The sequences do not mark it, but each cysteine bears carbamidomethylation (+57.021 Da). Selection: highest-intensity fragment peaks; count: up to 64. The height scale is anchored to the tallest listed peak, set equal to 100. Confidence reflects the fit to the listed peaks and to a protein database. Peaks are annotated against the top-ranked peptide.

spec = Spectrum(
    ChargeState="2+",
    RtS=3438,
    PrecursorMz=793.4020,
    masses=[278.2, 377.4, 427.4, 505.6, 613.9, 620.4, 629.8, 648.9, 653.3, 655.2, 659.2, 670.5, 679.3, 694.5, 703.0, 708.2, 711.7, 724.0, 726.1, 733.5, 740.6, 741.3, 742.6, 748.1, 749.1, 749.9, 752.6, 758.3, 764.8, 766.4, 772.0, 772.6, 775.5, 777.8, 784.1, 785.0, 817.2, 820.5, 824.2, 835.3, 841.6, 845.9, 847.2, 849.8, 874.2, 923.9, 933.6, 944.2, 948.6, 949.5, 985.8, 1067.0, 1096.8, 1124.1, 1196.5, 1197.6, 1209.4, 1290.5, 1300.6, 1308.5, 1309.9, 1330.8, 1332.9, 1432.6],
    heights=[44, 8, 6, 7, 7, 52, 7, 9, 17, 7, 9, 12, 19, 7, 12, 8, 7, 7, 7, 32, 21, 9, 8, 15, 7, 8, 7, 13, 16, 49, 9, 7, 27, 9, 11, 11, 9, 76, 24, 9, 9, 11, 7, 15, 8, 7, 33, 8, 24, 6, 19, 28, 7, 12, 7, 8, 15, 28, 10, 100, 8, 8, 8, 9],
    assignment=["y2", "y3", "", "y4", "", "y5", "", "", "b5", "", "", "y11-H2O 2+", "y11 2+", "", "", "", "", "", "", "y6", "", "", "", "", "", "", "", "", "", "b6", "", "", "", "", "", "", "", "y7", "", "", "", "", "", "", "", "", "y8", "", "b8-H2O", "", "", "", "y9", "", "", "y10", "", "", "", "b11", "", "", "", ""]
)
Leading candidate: VECTYISIDQVPR[Label:13C(6)]
Confidence: secure
Modifications: a heavy SILAC label on R13 | Elemental formula: C62[13C]6H110N18O23S | Calculated mass: 1584.7913 Da | Explained intensity: 48% | Backbone bonds with an ion: 10 of 12 | Organism: Mus musculus | Observed mass: 1584.789 Da | Residues whose order the peaks leave open: V1-E2, P12-R13

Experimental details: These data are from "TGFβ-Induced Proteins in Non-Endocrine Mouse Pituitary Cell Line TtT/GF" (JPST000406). The sample was obtained from Mus musculus. Digestion enzyme: trypsin. The spectra were recorded on LTQ Orbitrap. Fragment m/z values are accurate only to about 0.5.